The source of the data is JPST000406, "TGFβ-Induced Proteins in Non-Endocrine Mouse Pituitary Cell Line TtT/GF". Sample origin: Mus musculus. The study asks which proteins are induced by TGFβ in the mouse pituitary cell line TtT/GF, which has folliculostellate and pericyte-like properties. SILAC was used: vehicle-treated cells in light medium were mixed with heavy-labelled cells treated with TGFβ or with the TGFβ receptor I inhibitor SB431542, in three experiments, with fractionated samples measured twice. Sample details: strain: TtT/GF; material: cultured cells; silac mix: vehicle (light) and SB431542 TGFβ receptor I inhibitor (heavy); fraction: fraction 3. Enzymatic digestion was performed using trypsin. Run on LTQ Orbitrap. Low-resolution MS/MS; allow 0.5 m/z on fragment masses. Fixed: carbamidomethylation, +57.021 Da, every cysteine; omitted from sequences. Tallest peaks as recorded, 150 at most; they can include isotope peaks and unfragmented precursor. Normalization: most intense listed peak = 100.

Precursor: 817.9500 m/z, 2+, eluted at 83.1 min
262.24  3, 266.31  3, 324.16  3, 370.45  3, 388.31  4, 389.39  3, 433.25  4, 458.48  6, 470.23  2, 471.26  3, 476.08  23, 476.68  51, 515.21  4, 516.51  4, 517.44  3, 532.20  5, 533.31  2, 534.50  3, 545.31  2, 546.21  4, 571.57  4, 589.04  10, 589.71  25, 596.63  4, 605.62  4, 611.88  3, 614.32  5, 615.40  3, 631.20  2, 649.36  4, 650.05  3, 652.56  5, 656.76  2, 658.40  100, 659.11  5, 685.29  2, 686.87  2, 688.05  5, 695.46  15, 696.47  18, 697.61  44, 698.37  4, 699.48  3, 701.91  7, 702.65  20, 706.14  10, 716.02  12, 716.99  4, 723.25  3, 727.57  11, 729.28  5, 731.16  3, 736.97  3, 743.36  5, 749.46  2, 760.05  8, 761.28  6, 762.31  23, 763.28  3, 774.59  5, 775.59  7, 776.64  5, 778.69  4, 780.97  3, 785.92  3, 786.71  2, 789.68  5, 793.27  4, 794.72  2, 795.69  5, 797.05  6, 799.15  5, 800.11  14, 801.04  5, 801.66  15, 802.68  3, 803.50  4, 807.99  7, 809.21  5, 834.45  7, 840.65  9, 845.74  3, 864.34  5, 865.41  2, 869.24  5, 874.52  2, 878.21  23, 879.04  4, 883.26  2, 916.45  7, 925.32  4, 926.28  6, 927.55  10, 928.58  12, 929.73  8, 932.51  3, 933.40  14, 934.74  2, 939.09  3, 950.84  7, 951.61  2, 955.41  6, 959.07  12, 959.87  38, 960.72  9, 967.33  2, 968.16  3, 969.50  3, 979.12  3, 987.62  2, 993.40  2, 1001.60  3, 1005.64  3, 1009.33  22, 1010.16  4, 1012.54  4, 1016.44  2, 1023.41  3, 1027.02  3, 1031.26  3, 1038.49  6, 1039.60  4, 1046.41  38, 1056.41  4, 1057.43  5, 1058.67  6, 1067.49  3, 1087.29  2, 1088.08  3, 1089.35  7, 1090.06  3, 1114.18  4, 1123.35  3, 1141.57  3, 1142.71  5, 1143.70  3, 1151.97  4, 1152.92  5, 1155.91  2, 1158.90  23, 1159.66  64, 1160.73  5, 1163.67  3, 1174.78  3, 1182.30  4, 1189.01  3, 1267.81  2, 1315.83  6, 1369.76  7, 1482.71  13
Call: FGDPECQVILPLLK(+6.02)
Match confidence: 0.99
Chemical formula: C69[13C]6H121N17O21S; Calculated monoisotopic mass: 1633.8845 Da; Precursor error: +0.6 ppm; Matched intensity: 35%; Residues whose order the peaks leave open: F1-G2, P4-E5, P11-L12
Annotation: 658.40 y11++, 1159.66 b10, 476.68 y4, 1046.41 b9, 589.71 y5, 702.65 y6, 801.66 y7, 933.40 b8, 1482.71 b13, 716.02 y12++, 706.14 b6, 834.45 b7, 916.45 b8-NH3, 1369.76 b12, 1315.83 y11, 1160.73 b10 13C, 546.21 b5, 266.31 y2, 1141.57 b10-H2O, 802.68 y7 13C